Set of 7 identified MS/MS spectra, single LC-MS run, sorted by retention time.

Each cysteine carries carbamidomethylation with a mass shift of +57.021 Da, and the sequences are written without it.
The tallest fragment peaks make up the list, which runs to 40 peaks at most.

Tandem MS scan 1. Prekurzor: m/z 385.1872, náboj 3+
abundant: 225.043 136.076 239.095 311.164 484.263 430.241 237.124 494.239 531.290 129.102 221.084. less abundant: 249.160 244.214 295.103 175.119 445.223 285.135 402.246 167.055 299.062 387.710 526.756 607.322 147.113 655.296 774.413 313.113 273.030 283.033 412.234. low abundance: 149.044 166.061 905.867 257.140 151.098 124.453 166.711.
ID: TYDDKEVQR - 0.99
Modifications: none | Matched intensity: 30% | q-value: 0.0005
Peak annotations:
* 136.076 = Imm-Y
* 175.119 = y(1)
* 237.124 = a(2)
* 257.140 = y(4)-18^2
* 387.710 = y(6)^2
* 402.246 = y(3)
* 445.223 = y(7)^2
* 526.756 = y(8)^2
* 531.290 = y(4)
* 774.413 = y(6)

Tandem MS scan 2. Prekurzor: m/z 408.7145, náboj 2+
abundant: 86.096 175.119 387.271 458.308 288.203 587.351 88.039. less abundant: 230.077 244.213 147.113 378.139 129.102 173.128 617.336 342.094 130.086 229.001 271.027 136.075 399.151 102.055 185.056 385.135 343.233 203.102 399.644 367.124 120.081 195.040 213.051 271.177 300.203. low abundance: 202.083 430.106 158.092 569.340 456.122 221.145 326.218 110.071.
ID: DNEAVLR - 0.99
Modifications: none | Matched intensity: 56% | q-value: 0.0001
Peak annotations:
* 86.096 = Imm-L/I
* 88.039 = a(1)
* 102.055 = Imm-E
* 158.092 = y(1)-17
* 175.119 = y(1)
* 202.083 = a(2)
* 213.051 = b(2)-17
* 221.145 = y(4)-17^2
* 230.077 = b(2)
* 271.177 = y(2)-17
* 288.203 = y(2)
* 342.094 = b(3)-17
* 387.271 = y(3)
* 458.308 = y(4)
* 569.340 = y(5)-18
* 587.351 = y(5)

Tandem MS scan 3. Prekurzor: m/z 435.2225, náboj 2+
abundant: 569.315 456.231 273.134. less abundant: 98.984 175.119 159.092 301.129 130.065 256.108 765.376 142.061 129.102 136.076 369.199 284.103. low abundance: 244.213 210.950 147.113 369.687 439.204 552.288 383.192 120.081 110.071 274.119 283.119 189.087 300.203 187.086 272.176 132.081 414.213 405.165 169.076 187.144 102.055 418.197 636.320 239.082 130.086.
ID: NWISGHR - 0.99
Modifications: none | Matched intensity: 63% | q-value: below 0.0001
Peak annotations:
* 110.071 = Imm-H
* 159.092 = Imm-W
* 175.119 = y(1)
* 273.134 = a(2)
* 283.119 = b(2)-18
* 284.103 = b(2)-17
* 301.129 = b(2)
* 369.199 = y(3)
* 369.687 = y(6)-17^2
* 414.213 = b(3)
* 439.204 = y(4)-17
* 456.231 = y(4)
* 552.288 = y(5)-17
* 569.315 = y(5)

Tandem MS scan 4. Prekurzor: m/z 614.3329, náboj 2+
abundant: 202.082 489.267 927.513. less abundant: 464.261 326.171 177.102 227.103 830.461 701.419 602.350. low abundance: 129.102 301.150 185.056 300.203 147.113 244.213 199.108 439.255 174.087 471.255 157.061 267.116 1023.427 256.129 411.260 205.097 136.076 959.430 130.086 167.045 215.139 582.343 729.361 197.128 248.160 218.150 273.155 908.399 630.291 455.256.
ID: SNVPEVIPGSTK - 0.99
Modifications: none | Matched intensity: 83% | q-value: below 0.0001
Peak annotations:
* 129.102 = y(1)-18
* 130.086 = y(1)-17
* 147.113 = y(1)
* 174.087 = a(2)
* 185.056 = b(2)-17
* 197.128 = VP internal
* 199.108 = PE-28 internal
* 202.082 = b(2)
* 227.103 = PE internal
* 248.160 = y(2)
* 273.155 = a(3)
* 301.150 = b(3)
* 326.171 = VPE internal
* 439.255 = PEVI internal
* 455.256 = y(9)-18^2
* 464.261 = y(9)^2
* 471.255 = y(5)-18
* 489.267 = y(5)
* 602.350 = y(6)
* 701.419 = y(7)
* 830.461 = y(8)
* 927.513 = y(9)

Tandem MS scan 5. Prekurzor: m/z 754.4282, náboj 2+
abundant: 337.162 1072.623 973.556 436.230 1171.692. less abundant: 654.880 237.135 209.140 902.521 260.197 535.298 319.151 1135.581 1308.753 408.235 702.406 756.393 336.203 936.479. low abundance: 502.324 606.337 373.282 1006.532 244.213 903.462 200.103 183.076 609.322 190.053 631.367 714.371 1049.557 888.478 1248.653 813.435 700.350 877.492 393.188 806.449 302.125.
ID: AQHVVASLAEELIK - 0.99
Modifications: none | Matched intensity: 86% | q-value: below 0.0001
Peak annotations:
* 183.076 = b(2)-17
* 200.103 = b(2)
* 209.140 = HV-28 internal
* 237.135 = HV internal
* 260.197 = y(2)
* 319.151 = b(3)-18
* 336.203 = HVV internal
* 337.162 = b(3)
* 373.282 = y(3)
* 408.235 = a(4)
* 436.230 = b(4)
* 502.324 = y(4)
* 535.298 = b(5)
* 606.337 = b(6)
* 631.367 = y(5)
* 654.880 = y(12)^2
* 702.406 = y(6)
* 806.449 = b(8)
* 877.492 = b(9)
* 902.521 = y(8)
* 973.556 = y(9)
* 1006.532 = b(10)
* 1072.623 = y(10)
* 1135.581 = b(11)
* 1171.692 = y(11)
* 1248.653 = b(12)
* 1308.753 = y(12)

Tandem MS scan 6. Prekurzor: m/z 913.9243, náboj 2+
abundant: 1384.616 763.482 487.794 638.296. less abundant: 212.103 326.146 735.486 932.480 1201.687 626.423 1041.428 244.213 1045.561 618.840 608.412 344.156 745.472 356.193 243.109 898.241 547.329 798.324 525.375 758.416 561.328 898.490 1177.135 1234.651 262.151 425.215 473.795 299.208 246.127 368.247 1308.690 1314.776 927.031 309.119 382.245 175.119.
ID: QNTVPFVGWCPCSFK - 0.90
Modifications: only the fixed ones | Matched intensity: 28% | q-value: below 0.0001
Peak annotations:
* 243.109 = b(2)
* 326.146 = b(3)-18
* 344.156 = b(3)
* 425.215 = b(4)-18
* 638.296 = y(5)
* 798.324 = y(6)
* 1041.428 = y(8)
* 1384.616 = y(11)

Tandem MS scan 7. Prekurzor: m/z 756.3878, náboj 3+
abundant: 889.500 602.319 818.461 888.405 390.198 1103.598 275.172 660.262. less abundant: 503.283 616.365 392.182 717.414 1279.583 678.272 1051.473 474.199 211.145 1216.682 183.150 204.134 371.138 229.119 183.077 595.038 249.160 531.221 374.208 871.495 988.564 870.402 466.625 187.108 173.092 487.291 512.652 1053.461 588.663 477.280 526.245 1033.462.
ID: EAGSFGEPLYLDVATTLLDAGK - 0.99
Modifications: none | Matched intensity: 88% | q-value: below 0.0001
Peak annotations:
* 173.092 = a(2)
* 183.077 = b(2)-18
* 183.150 = PL-28 internal
* 187.108 = y(2)-17
* 204.134 = y(2)
* 211.145 = PL internal
* 229.119 = LD internal
* 275.172 = y(3)
* 374.208 = PLY internal
* 390.198 = y(4)
* 392.182 = YLD internal
* 474.199 = b(5)-18
* 487.291 = PLYL internal
* 503.283 = y(5)
* 531.221 = b(6)-18
* 602.319 = PLYLD internal
* 616.365 = y(6)
* 660.262 = b(7)-18
* 678.272 = b(7)
* 717.414 = y(7)
* 818.461 = y(8)
* 870.402 = b(9)-18
* 871.495 = y(9)-18
* 888.405 = b(9)
* 889.500 = y(9)
* 988.564 = y(10)
* 1033.462 = b(10)-18
* 1051.473 = b(10)
* 1103.598 = y(11)
* 1216.682 = y(12)
* 1279.583 = b(12)

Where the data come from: Sample from Entamoeba histolytica HM-1:IMSS. The sample: strain: HM-1:IMSS; material: trophozoites; genotype: HA-EhRacM overexpression; treatment: DSP crosslinking; medium: BIS medium; extract: anti-HA co-immunoprecipitation eluate. enzyme=trypsin. Spectrometer: Orbitrap Fusion Lumos.